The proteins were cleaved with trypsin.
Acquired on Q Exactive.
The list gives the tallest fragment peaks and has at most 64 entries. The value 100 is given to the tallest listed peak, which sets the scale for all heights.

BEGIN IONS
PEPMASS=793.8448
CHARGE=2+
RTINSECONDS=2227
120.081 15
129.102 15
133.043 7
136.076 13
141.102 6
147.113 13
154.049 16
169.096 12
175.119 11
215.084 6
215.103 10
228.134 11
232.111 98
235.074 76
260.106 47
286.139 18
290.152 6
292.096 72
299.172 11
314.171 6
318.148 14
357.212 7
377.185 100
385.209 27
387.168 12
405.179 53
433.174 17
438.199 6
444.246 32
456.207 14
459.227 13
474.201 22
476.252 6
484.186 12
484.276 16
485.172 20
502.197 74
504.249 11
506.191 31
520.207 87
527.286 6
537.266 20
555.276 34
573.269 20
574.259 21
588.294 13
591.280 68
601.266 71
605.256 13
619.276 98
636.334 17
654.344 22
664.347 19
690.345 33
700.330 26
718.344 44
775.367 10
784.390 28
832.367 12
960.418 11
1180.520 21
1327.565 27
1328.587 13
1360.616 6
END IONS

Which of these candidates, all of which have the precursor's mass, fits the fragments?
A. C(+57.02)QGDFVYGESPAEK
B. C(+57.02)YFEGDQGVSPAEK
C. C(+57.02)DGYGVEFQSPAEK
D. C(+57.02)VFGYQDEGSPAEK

D, C(+57.02)VFGYQDEGSPAEK.

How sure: 99%
Fragment annotation:
  120.081 F immonium
  129.102 y1-H2O
  133.043 a1
  136.076 Y immonium
  147.113 y1
  232.111 a2
  260.106 b2
  444.246 y4
  588.294 y6
  832.367 y8
  960.418 y9
  1180.520 y11
  1327.565 y12